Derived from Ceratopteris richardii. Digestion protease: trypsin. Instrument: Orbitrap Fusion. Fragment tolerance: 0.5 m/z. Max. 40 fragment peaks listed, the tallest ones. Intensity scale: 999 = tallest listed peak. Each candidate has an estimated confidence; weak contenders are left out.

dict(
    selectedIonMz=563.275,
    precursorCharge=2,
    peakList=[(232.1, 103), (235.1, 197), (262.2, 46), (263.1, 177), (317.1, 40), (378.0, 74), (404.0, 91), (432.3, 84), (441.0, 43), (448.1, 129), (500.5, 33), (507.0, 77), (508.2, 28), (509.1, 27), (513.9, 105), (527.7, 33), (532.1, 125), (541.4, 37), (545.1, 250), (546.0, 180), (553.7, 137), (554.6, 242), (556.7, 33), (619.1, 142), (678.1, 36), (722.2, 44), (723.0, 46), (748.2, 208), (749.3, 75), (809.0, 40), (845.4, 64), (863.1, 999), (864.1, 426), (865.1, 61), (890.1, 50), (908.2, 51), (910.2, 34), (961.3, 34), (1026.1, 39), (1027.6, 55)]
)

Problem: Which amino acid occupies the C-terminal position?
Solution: It is lysine (K).

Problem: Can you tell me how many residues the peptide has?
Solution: 10 residues.

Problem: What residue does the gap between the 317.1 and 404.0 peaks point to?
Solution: Here the gap is 86.9, a match for serine (S) with its residue mass of 87.0.

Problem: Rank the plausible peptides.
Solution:
- VYDESQSVAK	secure, 99%

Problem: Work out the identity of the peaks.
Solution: 317.1 y3, 404.0 y4, 532.1 y5, 619.1 y6, 748.2 y7, 863.1 y8, 432.3 y8 2+, 513.9 y9 2+, 263.1 b2, 378.0 b3, 507.0 b4, 722.2 b6, 809.0 b7, 908.2 b8, 845.4 y8-H2O, 890.1 b8-H2O, 961.3 b9-H2O, 235.1 a2, 508.2 b4 M+1, 749.3 y7 M+1, 864.1 y8 M+1

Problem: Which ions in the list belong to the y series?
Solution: y3, y4, y5, y6, y7, y8 and y9.